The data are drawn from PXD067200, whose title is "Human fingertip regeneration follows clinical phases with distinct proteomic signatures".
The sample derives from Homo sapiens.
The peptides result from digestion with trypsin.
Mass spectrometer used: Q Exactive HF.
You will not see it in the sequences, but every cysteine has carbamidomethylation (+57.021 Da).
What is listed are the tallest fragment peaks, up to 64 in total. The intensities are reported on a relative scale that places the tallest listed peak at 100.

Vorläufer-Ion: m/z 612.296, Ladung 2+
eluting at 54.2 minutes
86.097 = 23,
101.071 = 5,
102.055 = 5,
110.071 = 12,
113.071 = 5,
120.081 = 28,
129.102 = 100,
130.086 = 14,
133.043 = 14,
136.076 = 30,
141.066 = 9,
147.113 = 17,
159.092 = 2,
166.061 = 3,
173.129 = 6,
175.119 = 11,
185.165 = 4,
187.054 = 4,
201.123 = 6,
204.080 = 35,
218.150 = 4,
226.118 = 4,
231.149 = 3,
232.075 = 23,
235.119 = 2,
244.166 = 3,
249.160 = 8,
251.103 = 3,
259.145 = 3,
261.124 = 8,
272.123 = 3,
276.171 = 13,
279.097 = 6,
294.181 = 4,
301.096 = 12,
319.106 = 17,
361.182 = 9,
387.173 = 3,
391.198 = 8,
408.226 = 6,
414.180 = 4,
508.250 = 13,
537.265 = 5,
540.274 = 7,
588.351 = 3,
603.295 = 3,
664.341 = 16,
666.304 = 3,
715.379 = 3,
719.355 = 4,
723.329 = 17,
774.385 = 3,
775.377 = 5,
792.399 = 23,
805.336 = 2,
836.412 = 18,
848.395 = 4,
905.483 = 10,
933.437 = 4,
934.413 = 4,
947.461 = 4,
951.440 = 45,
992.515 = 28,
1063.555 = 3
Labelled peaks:
ion	m/z
y(1)	175.12
y(3)	361.18
y(4)	508.25
y(5)	664.34
y(6)	792.40
y(7)	905.48
y(8)	992.52
y(9)	1063.56
b(2)	232.08
b(3)	319.11
y(6)-H2O	774.39
y(6)-NH3	775.38
b(3)-H2O	301.10
b(4)-H2O	414.18
a(1)	133.04
a(2)	204.08
parent-H2O 2+	603.30
imm. L/I	86.10
imm. Q	101.07
imm. E	102.06
imm. F	120.08
Proposed peptide: CASLQK(fo)FGER, probability 45% / CASIQK(fo)FGER, probability 45%
The I/L forms fit the peaks equally well.